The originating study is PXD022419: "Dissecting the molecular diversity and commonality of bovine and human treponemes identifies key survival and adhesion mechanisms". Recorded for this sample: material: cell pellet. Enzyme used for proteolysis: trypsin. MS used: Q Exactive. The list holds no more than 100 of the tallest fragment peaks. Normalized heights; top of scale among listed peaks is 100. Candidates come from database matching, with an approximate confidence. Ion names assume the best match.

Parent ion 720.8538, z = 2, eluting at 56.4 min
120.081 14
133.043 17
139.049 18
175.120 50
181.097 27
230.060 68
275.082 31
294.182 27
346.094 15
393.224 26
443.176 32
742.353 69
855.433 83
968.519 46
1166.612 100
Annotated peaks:
mz,ion
120.081,Imm-F
133.043,a1
175.120,y1
275.082,b2
393.224,y3
742.353,y6
855.433,y7
968.519,y8
1166.612,y10
Likeliest peptide: C[Carbamidomethyl]NPTLLGYEFAR
Match confidence: very strong, 99%
Modified residues: carbamidomethylation on C1
Theoretical neutral mass: 1439.6867 Da
Precursor mass error: +4.4 ppm
Intensity explained: 70%
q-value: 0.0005
From protein: 4Fe-4S ferredoxin-type domain-containing protein (HMPREF9195_02062, A0AA87TFS3)
Order not shown by the fragments: C1-N2, P3-T4, G7-E9, F10-A11